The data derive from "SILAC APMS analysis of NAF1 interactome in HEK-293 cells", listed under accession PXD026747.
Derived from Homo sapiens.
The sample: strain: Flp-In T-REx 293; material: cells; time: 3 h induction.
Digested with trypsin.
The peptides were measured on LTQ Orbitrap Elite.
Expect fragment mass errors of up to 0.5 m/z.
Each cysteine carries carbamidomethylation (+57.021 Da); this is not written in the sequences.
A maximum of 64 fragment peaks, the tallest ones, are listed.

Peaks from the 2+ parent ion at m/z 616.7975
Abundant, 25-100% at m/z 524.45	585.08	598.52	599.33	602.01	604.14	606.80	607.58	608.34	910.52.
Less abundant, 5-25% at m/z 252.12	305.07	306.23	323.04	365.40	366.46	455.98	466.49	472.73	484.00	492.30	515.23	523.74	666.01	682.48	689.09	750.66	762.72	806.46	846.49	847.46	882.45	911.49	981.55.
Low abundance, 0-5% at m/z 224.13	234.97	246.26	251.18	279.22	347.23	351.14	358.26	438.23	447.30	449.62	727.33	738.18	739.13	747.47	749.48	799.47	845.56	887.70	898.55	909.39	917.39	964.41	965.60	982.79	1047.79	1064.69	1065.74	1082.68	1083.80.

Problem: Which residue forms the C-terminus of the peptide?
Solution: The residue is lysine (K).

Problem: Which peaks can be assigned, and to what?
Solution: 252.12 = y2 +TK(+4.03), 351.14 = y3 +V, 910.52 = y8, 455.98 = y8 2+, 524.45 = y9 2+ +H, 323.04 = b3 +ANH, 682.48 = b6 +PM(+15.99)D, 882.45 = b8 +AE, 981.55 = b9 +V, 1082.68 = b10 +T, 305.07 = b3-H2O, 964.41 = b9-NH3, 911.49 = y8 M+1, 965.60 = b9-NH3 M+1, 1083.80 = b10 M+1

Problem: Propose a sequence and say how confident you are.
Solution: ANHPM(+15.99)DAEVTK(+4.03) (99%)

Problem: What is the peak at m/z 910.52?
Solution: The identity of the m/z 910.52 peak is y8: the last 8 residues (PMDAEVTK), charge 1+.

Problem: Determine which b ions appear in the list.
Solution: b3, b6, b8, b9 and b10.